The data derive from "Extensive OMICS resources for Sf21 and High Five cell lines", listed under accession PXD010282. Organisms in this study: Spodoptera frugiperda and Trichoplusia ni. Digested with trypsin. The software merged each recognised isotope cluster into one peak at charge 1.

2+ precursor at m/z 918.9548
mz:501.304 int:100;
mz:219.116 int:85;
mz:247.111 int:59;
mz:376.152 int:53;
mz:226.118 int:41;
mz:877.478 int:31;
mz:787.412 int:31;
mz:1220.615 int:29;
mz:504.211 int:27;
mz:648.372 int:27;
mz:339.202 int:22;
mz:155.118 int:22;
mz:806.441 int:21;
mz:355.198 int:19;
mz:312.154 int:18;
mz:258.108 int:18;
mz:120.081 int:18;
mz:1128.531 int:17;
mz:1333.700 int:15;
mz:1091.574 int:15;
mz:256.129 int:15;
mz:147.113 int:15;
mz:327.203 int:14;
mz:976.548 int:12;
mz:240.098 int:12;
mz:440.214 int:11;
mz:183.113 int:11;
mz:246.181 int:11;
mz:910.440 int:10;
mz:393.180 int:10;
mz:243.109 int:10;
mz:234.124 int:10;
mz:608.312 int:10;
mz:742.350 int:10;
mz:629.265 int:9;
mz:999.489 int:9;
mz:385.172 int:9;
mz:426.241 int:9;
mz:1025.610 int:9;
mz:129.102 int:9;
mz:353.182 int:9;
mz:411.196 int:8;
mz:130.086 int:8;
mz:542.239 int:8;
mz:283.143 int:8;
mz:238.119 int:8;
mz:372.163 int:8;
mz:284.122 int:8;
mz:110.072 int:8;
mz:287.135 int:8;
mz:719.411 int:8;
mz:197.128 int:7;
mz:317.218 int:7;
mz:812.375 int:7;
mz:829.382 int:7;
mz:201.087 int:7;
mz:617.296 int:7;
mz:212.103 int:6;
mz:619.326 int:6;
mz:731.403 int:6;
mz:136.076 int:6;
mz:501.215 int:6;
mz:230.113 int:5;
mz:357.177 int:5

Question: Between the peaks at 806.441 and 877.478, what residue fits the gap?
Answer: The residue mass of alanine (A) is 71.037, which matches the gap of 71.037.

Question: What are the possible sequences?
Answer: M(ox)VEQIEDVASAFPSAVK (prob. 0.99)

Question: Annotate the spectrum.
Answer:
y1 +K	147.113
y2 +V	246.181
y3 +A	317.218
y5 +PS	501.304
y6 +F	648.372
y7 +A	719.411
y8 +S	806.441
y9 +A	877.478
y10 +V	976.548
y11 +D	1091.574
y12 +E	1220.615
y13 +I	1333.700
b2 +M(ox)V	247.111
b3 +E	376.152
b4 +Q	504.211
b5 +I	617.296
y1-H2O	129.102
y1-NH3	130.086
b2-CH4SO	183.113
b3-CH4SO	312.154
b4-CH4SO	440.214
a2	219.116
precursor-NH3^2	910.440
int. ASA-H2O	212.103
int. ASA	230.113
int. PSA-H2O	238.119
int. EQ-H2O	240.098
int. PSA	256.129
int. EQ	258.108
int. PSAV	355.198
int. VEQ	357.177
Imm-F	120.081

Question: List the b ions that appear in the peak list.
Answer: b2, b3, b4 and b5.